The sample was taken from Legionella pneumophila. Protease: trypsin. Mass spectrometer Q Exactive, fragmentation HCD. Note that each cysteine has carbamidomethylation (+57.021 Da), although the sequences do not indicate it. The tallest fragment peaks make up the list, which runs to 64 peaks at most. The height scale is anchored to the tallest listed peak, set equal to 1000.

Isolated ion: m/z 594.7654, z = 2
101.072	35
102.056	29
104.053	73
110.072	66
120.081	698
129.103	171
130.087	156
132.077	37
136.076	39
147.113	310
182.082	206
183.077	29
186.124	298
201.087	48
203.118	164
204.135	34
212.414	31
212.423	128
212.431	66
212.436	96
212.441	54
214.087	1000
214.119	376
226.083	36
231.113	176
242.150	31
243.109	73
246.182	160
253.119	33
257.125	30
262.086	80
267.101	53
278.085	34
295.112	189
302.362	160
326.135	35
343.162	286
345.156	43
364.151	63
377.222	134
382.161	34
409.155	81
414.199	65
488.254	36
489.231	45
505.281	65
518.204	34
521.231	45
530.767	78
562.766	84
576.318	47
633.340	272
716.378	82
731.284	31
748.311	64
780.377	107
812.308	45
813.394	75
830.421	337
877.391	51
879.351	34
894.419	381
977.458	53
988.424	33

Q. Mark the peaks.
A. y1 +K (147.11), y2 +V (246.18), y3 +M (377.22), y4 +Q (505.28), y5 +A (576.32), y6 +G (633.34), y7 +M[+15.9949] (780.38), y8 +N (894.42), y9^2+ +M[+15.9949] (521.23), b2 +FM[+15.9949] (295.11), b3 +N (409.16), b7 (812.31), y1-18 (129.10), y1-17 (130.09), y4-17 (488.25), y7-64 (716.38), y8-64 (830.42), y8-17 (877.39), y9-64 (977.46), y9-64^2+ (489.23), b2-64 (231.11), b3-64 (345.16), b7-64 (748.31), b8-64 (879.35), p-64^2+ (562.77), int GAQ (257.13), imm. Q (101.07), imm. M (104.05), imm. F (120.08)

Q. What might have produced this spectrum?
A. FM[+15.9949]NM[+15.9949]GAQMVK [high]